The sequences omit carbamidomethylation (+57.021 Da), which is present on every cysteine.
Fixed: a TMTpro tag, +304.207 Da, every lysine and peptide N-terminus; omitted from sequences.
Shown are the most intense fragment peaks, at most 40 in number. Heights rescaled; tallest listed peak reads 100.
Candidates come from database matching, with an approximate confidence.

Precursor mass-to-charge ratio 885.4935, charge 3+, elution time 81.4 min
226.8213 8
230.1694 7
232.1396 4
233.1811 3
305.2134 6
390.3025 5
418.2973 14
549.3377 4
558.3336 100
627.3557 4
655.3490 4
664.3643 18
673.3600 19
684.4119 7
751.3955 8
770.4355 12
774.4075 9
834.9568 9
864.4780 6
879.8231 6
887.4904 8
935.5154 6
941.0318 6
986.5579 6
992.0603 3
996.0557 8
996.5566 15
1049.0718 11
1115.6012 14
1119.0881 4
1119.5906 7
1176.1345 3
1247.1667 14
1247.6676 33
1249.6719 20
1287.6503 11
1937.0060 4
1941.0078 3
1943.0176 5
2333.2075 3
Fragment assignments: y2 232.14, tag ion 305.21, a1 390.30, b1 418.30, b2 549.34, y6 558.33, b3 664.36, y7 673.36, b7++ 684.41, b4 751.40, b9++ 770.44, y8 774.41, b10++ 834.96, b5 864.48, precursor-NH3+++ 879.82, y9 887.49, b6 935.52, b12++ 941.03, y10 986.56, y17++ 996.06, y17++ iso1 996.56, b14++ 1049.07, y11 1115.60, y19++ 1119.09, y19++ iso1 1119.59, y13 1287.65
Candidate sequences: {"LMDSIAKGDEVLTN(deam)GGLVGR": "confident, 99%"}
Backbone bonds with an ion: 14 of 19
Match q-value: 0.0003
Measured neutral mass: 2653.459 Da
Order taken from the database: G8-D9, G15-V18, G19-R20

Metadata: For digestion, trypsin was used. What were the spectra measured on? Orbitrap Fusion Lumos.